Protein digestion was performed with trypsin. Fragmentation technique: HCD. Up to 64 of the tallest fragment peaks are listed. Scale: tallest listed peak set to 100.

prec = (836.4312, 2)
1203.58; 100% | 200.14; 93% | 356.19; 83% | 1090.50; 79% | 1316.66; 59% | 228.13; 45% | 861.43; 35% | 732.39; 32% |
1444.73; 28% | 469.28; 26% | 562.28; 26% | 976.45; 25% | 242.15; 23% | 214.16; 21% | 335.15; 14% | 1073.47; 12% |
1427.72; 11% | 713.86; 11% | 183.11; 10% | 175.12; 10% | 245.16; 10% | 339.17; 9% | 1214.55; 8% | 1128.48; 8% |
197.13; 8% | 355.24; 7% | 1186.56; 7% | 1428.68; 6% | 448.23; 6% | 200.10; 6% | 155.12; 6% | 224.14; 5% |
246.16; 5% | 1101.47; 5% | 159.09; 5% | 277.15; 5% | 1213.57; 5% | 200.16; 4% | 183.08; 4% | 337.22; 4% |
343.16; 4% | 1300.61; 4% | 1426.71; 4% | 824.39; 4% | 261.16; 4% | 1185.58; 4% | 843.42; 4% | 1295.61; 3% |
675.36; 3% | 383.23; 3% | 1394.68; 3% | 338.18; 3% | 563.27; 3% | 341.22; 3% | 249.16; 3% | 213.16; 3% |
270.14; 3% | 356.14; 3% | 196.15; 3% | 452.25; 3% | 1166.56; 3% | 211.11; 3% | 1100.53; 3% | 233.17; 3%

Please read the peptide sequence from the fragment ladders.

The precursor, m/z 836.4312 with charge state 2+, has neutral mass 1670.848 Da.

y ladder, read from the C-terminal end, beginning with water plus a proton (19.018):
y1 175.12: +156.10 = R
y2 335.15: +160.03 = C(+57.02)
y3 448.23: +113.08 = L/I
y4 562.28: +114.05 = N
y5 675.36: +113.08 = L/I
y6 732.39: +57.03 = G
y7 861.43: +129.04 = E
y8 976.45: +115.02 = D
y9 1090.50: +114.05 = N
y10 1203.58: +113.08 = L/I
y11 1316.66: +113.08 = L/I
y12 1444.73: +128.07 = Q
Last y -> MH+ (whole peptide): 227.13 = a gap that fits A + R, or L/I + N, or Q + V (order open)

Take a proton (1.007) as the start and read the b series from the N-terminus:
b2 228.13: +227.12 = a gap that fits A + R, or L/I + N, or Q + V (order open)
b3 356.19: +128.06 = Q
b4 469.28: +113.09 = L/I

Partial sequence: <227.12>QLLNDEGLNLC(+57.02)R. Any L could be I.

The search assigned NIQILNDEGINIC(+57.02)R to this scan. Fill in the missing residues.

NI weighs 227.127, for the gap of 227.12.
Its calculated mass is 1670.841 Da, and the precursor gives 1670.848.

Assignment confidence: 0.99
Fragment matches:
mz,ion
175.12,y1
200.14,a2
211.11,b2-NH3
214.16,int(IQ-CO)
228.13,b2
242.15,int(IQ)
335.15,y2
338.18,b3-H2O
339.17,b3-NH3
341.22,int(ILN)
343.16,int(LND)
355.24,int(IQI)
356.19,b3
448.23,y3
452.25,b4-NH3
469.28,b4
562.28,y4
675.36,y5
713.86,y12-H2O++
732.39,y6
843.42,y7-H2O
861.43,y7
976.45,y8
1073.47,y9-NH3
1090.50,y9
1186.56,y10-NH3
1203.58,y10
1316.66,y11
1426.71,y12-H2O
1444.73,y12